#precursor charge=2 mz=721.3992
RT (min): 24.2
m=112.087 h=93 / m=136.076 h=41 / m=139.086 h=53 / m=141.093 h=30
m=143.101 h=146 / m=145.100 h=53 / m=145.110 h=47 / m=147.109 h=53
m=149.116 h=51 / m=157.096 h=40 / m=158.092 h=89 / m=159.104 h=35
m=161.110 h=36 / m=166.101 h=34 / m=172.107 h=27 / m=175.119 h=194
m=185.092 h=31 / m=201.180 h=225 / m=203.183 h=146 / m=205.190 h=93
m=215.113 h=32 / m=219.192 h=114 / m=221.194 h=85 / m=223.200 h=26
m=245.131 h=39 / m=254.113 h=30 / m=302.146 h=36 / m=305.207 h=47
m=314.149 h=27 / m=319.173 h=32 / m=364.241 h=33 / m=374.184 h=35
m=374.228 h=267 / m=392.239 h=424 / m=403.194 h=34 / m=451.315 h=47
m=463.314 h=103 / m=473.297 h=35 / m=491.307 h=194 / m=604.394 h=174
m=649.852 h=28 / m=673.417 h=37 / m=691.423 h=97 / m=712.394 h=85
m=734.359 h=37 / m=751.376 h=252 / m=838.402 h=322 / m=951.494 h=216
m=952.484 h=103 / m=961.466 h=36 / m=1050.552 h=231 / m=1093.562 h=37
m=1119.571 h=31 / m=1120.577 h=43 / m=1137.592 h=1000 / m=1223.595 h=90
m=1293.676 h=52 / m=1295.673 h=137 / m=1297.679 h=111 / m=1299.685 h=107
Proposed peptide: [iTRAQ8plex]-SVLSPSFTSGR
Chance of being right: 99%
Molecular formula: C56[13C]7H104N17[15N]O20; Calculated monoisotopic mass: 1440.7879 Da; Precursor mass error: -2.8 ppm; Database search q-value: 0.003; Observed mass: 1440.784 Da; Order not shown by the fragments: P5-T8, S9-G10
Annotation: 112.087: Imm-R-NH3, 157.096: int. SP-CO, 158.092: y1-NH3, 175.119: y1, 185.092: int. SP, 215.113: y2-NH3, 302.146: y3-NH3, 319.173: y3, 392.239: b1, 403.194: y4-NH3, 463.314: a2, 473.297: b2-H2O, 491.307: b2, 604.394: b3, 673.417: b4-H2O, 691.423: b4, 712.394: p-H2O++, 734.359: y7-NH3, 751.376: y7, 838.402: y8, 951.494: y9, 1050.552: y10

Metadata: The proteins had been digested by trypsin. For these measurements the instrument was Q Exactive.